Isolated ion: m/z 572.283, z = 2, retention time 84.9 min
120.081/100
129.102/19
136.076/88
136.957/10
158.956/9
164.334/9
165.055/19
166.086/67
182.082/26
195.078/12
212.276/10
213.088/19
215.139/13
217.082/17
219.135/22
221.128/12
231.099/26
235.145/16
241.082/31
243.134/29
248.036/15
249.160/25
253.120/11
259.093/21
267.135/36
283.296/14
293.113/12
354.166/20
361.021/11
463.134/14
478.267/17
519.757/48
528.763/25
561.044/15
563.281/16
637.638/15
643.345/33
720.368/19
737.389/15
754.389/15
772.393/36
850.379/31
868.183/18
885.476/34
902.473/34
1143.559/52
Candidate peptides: {"EELEKTFTF": "99%"}
Mods: none
Formula: C53H78N10O18
Calculated mass: 1142.5496 Da
Bond coverage: 5 of 8
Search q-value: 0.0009
Source protein: V-type proton ATPase 116 kDa subunit a 3 (TCIRG1, Q13488)
Residues: 59-67
Organism: Homo sapiens
Observed mass: 1142.551 Da
Order not fixed by the main ion series: K5-F7
Peak identities:
mz,ion
120.081,immonium F
166.086,y1
231.099,a2
241.082,b2-H2O
259.093,b2
267.135,y2
354.166,b3-H2O
478.267,int KTFT
563.281,prec-H2O^2
643.345,y5
754.389,y6-H2O
772.393,y6
885.476,y7
1143.559,prec

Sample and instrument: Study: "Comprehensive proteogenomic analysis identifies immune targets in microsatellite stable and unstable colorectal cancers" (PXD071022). The analysed material came from Homo sapiens. Conditions of this sample: material: primary tumor tissue (colon); clinical group: colorectal signet ring cell carcinoma; extract: HLA class I peptides (W6/32 immunoprecipitation). The peptides were analyzed without enzymatic digestion. Note that the instrument was Orbitrap Ascend.